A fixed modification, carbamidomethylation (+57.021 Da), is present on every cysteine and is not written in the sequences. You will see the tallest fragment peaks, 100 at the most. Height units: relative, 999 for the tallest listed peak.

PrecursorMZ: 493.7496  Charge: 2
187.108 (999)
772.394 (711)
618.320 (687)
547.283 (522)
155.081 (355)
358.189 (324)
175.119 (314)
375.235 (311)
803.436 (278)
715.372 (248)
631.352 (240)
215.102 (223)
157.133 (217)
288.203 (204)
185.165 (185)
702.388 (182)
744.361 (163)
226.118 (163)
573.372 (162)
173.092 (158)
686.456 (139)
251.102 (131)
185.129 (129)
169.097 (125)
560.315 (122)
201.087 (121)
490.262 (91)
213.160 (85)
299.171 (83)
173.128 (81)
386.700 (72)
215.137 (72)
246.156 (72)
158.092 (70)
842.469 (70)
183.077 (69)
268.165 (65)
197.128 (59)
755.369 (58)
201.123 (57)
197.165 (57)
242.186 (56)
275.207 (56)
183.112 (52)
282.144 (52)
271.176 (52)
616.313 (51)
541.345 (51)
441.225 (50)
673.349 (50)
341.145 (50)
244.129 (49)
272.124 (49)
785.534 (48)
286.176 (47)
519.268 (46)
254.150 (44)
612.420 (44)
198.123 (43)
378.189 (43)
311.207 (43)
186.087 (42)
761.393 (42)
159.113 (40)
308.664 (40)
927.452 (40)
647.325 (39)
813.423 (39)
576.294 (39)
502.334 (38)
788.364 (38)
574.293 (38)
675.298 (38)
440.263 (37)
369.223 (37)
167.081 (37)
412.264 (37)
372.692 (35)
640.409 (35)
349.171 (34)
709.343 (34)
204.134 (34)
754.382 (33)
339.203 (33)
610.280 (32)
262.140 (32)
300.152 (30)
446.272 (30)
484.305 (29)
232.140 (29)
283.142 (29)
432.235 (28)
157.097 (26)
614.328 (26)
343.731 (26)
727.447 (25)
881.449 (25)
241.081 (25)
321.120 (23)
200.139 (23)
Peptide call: DVGPAGDSLR, confident
PTMs: none
Chemical formula: C40H67N13O16
Calculated monoisotopic mass: 985.4829 Da
Error: +1.8 ppm
Matched intensity: 56%
Bond coverage: 8 of 9
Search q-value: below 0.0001
Protein match: Tellurite resistance protein (SPO2986, Q5LP64)
Protein positions: 86-95
Precursor neutral mass: 985.485 Da
Stretches of unproven order: D1-V2
Marked peaks:
175.119	y1
288.203	y2
375.235	y3
490.262	y4
547.283	y5
618.320	y6
715.372	y7
358.189	y7++
772.394	y8
386.700	y8++
215.102	b2
272.124	b3
158.092	y1-NH3
271.176	y2-NH3
754.382	y8-H2O
755.369	y8-NH3
378.189	y8-NH3++
187.108	a2
244.129	a3
155.081	int(GP)
157.097	int(VG)
169.097	int(PA)
173.128	int(SL-CO)
183.112	int(SL-H2O)
201.123	int(SL)
226.118	int(GPA)
254.150	int(VGP)
283.142	int(GPAG)
341.145	int(PAGD)

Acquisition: The study covers Alteromonas macleodii and Ruegeria pomeroyi DSS-3. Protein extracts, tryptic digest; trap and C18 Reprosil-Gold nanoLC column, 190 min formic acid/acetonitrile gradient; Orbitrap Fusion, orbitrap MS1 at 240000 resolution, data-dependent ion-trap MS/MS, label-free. Sample conditions: strain: DSS-3; material: cells; medium: glucose + acetate. Proteolytic enzyme: trypsin. The data come from Orbitrap Fusion.